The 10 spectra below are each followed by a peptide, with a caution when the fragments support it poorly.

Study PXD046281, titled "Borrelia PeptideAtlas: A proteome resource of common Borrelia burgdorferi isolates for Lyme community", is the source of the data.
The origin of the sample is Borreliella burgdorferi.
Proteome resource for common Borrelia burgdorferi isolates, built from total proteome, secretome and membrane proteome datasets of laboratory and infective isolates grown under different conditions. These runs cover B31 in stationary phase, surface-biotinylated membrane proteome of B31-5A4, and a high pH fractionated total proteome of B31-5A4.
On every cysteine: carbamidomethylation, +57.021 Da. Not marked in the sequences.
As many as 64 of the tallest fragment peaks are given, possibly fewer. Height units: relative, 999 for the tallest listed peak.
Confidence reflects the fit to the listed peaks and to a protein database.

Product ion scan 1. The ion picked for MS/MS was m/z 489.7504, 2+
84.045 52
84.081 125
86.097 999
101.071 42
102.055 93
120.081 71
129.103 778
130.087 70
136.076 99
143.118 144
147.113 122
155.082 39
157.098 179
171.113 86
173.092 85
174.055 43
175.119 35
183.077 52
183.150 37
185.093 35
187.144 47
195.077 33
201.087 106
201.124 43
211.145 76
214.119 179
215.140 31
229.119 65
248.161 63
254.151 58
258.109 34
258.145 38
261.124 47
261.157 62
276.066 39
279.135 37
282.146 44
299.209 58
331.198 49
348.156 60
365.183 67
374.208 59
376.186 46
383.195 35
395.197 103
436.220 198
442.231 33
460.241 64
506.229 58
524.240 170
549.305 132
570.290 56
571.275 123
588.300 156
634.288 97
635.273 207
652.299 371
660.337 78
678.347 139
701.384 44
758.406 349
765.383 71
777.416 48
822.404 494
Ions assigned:
mz,ion
147.113,y1
248.161,y2
395.197,y3
524.240,y4
652.299,y5
765.383,y6
383.195,y6++
822.404,y7
129.103,y1-H2O
130.087,y1-NH3
331.198,y3-CH4SO
460.241,y4-CH4SO
506.229,y4-H2O
588.300,y5-CH4SO
634.288,y5-H2O
635.273,y5-NH3
701.384,y6-CH4SO
758.406,y7-CH4SO
84.045,Imm-E-H2O
84.081,Imm-K-NH3
86.097,Imm-L/I
101.071,Imm-Q
102.055,Imm-E
Leading candidate: (ac)-LGIQEM(ox)TK via the M+1 peak
Assignment confidence: probable
Calculated mass: 976.4899 Da
Intensity explained: 61%
Observed mass: 977.486 Da (M+1 peak)

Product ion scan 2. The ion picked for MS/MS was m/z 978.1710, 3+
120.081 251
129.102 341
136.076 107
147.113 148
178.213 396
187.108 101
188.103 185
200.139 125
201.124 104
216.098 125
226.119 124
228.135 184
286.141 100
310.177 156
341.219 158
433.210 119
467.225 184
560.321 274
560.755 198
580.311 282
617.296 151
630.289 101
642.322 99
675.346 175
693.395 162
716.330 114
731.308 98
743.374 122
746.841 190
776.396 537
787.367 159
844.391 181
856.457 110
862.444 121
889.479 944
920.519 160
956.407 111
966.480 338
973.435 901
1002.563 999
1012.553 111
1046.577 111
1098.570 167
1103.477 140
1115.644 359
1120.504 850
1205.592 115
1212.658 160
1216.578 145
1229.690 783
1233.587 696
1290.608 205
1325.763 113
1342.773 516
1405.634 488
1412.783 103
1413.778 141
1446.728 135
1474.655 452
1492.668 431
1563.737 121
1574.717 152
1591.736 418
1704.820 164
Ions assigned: no assignments
Leading candidate: none found
Observed mass: 2931.491 Da

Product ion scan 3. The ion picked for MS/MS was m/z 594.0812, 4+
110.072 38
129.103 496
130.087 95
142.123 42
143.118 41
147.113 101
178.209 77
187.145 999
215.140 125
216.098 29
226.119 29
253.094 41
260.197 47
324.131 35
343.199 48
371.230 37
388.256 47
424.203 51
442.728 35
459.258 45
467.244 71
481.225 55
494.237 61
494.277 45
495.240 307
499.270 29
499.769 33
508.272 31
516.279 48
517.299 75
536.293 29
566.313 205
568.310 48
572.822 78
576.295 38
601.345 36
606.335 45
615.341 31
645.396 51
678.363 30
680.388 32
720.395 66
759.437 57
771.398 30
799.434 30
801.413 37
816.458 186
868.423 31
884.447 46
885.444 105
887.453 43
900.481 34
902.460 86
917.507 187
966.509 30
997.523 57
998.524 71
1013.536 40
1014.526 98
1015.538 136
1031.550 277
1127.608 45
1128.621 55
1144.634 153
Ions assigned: no assignments
Leading candidate: no reliable match
Observed mass: 2372.296 Da

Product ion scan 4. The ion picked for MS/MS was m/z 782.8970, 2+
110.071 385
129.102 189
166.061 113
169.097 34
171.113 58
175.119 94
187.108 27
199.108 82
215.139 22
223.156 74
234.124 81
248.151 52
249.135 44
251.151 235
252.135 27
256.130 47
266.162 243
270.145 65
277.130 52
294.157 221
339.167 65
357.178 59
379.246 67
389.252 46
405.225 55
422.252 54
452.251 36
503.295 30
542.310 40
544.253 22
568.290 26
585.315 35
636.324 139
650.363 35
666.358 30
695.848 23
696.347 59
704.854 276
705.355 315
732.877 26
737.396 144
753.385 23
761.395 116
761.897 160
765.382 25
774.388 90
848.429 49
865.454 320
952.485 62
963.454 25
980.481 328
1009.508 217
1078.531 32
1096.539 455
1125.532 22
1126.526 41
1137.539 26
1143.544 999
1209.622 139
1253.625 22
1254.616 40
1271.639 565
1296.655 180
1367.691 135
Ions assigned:
mz,ion
175.119,y1
389.252,y3
503.295,y4
650.363,y5
737.396,y6
865.454,y7
980.481,y8
1143.544,y9
1271.639,y10
636.324,y10++
704.854,y11++
848.429,y7-NH3
963.454,y8-NH3
1125.532,y9-H2O
1126.526,y9-NH3
1253.625,y10-H2O
1254.616,y10-NH3
695.848,y11-H2O++
215.139,internal LT
266.162,internal HK
544.253,internal HKYD
110.071,Imm-H
696.347,y11-H2O++ iso1
705.355,y11++ iso1
Leading candidate: (ac)-IHKYDQSFNLTR via the M+1 peak
Assignment confidence: probable
Calculated mass: 1562.7841 Da
Intensity explained: 54%
Observed mass: 1563.779 Da (M+1 peak)

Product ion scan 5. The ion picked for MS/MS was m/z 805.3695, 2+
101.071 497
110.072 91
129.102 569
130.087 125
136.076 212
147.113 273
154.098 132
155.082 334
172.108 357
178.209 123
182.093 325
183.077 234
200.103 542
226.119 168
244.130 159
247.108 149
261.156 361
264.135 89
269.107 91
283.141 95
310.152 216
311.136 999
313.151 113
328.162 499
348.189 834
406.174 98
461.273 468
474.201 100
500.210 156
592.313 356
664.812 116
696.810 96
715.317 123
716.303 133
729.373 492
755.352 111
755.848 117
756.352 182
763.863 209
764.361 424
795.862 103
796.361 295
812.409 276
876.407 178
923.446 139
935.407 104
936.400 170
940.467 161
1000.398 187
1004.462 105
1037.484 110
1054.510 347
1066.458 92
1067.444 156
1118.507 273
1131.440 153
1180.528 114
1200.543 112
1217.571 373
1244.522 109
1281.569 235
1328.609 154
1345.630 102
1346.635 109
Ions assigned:
mz,ion
147.113,y1
261.156,y2
348.189,y3
461.273,y4
592.313,y5
729.373,y6
876.407,y7
1004.462,y8
1118.507,y9
1281.569,y10
200.103,b2
328.162,b3
129.102,y1-H2O
130.087,y1-NH3
244.130,y2-NH3
812.409,y7-CH4SO
940.467,y8-CH4SO
1054.510,y9-CH4SO
1217.571,y10-CH4SO
1345.630,y11-CH4SO
696.810,y11-NH3++
182.093,b2-H2O
183.077,b2-NH3
310.152,b3-H2O
311.136,b3-NH3
474.201,b4-NH3
715.317,b6-H2O
716.303,b6-NH3
1000.398,b8-NH3
500.210,b8-H2O++
1131.440,b9-NH3
1244.522,b10-NH3
101.071,a1
172.108,a2
795.862,p-H2O++
796.361,p-NH3++
269.107,internal HM
406.174,internal QYN
110.072,Imm-H
136.076,Imm-Y
1346.635,y11-CH4SO iso1
Leading candidate: QAQYNQM(ox)HMLSNK via the M+1 peak
Assignment confidence: secure
Calculated mass: 1607.7184 Da
Intensity explained: 76%
Observed mass: 1608.724 Da (M+1 peak)

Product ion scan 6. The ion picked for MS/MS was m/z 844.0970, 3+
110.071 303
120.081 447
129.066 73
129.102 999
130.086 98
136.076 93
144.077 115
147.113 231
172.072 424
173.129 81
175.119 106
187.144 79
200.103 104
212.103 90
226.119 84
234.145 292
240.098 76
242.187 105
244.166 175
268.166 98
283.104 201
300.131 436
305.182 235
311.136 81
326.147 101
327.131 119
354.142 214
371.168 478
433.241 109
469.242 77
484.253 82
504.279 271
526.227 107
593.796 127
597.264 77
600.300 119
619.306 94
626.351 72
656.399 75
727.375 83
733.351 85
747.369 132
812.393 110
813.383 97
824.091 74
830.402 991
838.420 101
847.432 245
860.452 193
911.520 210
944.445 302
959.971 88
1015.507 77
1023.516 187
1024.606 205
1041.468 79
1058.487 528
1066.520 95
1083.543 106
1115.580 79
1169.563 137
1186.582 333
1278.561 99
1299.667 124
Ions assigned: no assignments
Leading candidate: unknown
Observed mass: 2529.269 Da

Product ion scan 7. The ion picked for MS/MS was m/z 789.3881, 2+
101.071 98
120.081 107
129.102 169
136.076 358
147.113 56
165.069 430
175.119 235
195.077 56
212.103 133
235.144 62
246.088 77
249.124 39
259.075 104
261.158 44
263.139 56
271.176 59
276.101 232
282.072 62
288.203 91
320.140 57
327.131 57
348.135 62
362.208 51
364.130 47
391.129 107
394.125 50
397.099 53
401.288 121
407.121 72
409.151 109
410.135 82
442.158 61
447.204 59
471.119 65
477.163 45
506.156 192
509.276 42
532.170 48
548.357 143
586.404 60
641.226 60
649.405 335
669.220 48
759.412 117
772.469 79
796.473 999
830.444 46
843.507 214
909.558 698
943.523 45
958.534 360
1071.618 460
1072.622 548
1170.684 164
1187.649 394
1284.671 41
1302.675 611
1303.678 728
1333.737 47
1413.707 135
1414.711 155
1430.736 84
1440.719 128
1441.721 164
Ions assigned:
mz,ion
175.119,y1
288.203,y2
401.288,y3
548.357,y4
649.405,y5
796.473,y6
909.558,y7
1072.622,y8
1187.649,y9
1302.675,y10
1430.736,y11
276.101,b2
391.129,b3
506.156,b4
669.220,b5
271.176,y2-NH3
1284.671,y10-H2O
1413.707,y11-NH3
212.103,b2-CH4SO
259.075,b2-NH3
327.131,b3-CH4SO
442.158,b4-CH4SO
641.226,a5
249.124,internal FT
261.158,internal IF
362.208,internal IFT
394.125,internal DDY
509.276,internal IFTF
101.071,Imm-Q
120.081,Imm-F
136.076,Imm-Y
1303.678,y10 iso1
1414.711,y11-NH3 iso1
Leading candidate: M(ox)QDDYIFTFLIR
Assignment confidence: secure
Calculated mass: 1576.7596 Da
Intensity explained: 67%
Observed mass: 1576.762 Da

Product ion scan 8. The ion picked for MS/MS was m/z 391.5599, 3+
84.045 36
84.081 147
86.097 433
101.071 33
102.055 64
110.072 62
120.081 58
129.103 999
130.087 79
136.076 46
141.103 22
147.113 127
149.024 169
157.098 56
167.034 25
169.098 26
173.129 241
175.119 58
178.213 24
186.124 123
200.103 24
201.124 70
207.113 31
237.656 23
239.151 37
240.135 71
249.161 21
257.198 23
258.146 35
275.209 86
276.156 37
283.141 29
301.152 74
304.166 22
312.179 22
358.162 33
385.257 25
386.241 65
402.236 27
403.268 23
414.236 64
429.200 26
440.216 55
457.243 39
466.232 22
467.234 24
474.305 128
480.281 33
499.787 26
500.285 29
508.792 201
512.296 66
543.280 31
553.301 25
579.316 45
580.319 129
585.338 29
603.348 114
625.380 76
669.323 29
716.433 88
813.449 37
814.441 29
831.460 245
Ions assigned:
mz,ion
147.113,y1
275.209,y2
403.268,y3
474.305,y4
237.656,y4++
603.348,y5
716.433,y6
831.460,y7
480.281,y8++
508.792,y9++
129.103,y1-H2O
130.087,y1-NH3
257.198,y2-H2O
385.257,y3-H2O
386.241,y3-NH3
585.338,y5-H2O
813.449,y7-H2O
499.787,y9-H2O++
301.152,internal GKD
358.162,internal DLE
414.236,internal GKDL
429.200,internal DLEA
457.243,internal EAQK
84.045,Imm-E-H2O
84.081,Imm-K-NH3
86.097,Imm-L/I
101.071,Imm-Q
102.055,Imm-E
500.285,y9-H2O++ iso1
814.441,y7-H2O iso1
Leading candidate: (ac)-IGKDLEAQKK via the M+1 peak
Assignment confidence: probable
Calculated mass: 1170.6608 Da
Intensity explained: 65%
Observed mass: 1171.658 Da (M+1 peak)

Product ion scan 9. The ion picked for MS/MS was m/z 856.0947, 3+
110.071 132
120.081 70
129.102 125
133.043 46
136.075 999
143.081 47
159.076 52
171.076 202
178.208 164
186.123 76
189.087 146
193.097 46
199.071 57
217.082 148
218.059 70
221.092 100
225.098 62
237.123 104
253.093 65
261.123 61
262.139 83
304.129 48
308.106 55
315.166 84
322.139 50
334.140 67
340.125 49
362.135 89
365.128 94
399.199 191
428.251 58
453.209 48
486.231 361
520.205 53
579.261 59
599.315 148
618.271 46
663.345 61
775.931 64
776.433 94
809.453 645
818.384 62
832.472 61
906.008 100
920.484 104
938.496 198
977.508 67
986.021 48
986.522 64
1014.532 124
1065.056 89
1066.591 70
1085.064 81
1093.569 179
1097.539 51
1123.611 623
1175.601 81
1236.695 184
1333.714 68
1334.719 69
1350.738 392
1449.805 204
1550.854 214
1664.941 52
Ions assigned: no assignments
Leading candidate: no reliable match
Observed mass: 2565.262 Da

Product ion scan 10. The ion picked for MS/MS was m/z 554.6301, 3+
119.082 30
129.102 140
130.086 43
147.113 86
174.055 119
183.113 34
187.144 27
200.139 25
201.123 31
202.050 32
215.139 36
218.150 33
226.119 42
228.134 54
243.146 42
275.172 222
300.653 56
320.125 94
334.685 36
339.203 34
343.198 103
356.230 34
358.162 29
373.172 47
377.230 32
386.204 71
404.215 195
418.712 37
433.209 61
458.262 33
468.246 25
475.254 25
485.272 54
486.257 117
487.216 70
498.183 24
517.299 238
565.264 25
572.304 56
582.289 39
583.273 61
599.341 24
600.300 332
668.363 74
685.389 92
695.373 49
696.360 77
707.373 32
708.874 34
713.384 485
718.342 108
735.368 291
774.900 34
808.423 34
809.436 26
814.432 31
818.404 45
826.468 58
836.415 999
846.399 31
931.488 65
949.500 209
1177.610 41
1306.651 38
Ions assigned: no assignments
Leading candidate: no confident match
Observed mass: 1660.868 Da